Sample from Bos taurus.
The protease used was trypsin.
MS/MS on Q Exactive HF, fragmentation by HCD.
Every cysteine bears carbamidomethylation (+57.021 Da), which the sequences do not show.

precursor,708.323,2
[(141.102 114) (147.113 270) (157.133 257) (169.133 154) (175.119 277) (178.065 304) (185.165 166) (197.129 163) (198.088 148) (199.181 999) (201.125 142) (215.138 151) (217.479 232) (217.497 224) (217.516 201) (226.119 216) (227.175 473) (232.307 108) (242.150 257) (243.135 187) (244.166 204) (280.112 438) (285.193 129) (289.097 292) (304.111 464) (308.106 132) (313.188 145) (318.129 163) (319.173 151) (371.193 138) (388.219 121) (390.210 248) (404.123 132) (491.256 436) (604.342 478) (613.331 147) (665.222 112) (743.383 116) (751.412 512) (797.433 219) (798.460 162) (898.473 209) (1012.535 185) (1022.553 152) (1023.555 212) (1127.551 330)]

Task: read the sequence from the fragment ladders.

The precursor appears at m/z 708.323 with charge 2+; its neutral mass is 1414.631 Da.

We read the y series from the C-terminus, starting from water plus a proton (19.018):
y1 175.119: +156.101 = R
y3 319.173: +144.054 = tentatively G + S, order unknown
y4 390.210: +71.037 = A
y5 491.256: +101.046 = T
y6 604.342: +113.086 = L/I
y7 751.412: +147.070 = F
y8 898.473: +147.061 = F
y10 1127.551: +229.078 = tentatively D + N, order unknown
From the final y ion to the full peptide (MH+): 288.09 = tentatively C(+57.02) + Q, order unknown

We read the b series from the N-terminus, starting from a proton (1.007):
b2 289.097: +288.090 = tentatively C(+57.02) + Q, order unknown
b3 404.123: +115.026 = D

The complement of y 898.473 lies 114.05 from b 404.123: N

What the steps support is (288.090 Da)DNFFLTA(144.054 Da)R; they leave the rest open. L = Leu or Ile.

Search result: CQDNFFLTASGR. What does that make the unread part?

The gap of 288.090 is C[Carbamidomethyl]Q, calculated 288.089.
The gap of 144.054 is SG, calculated 144.053.
Calculated mass 1414.630 Da; observed 1414.631 Da.

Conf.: high, 99%
Fragment assignments: 175.119: y1; 289.097: b2; 319.173: y3; 390.210: y4; 404.123: b3; 491.256: y5; 604.342: y6; 751.412: y7; 898.473: y8; 1127.551: y10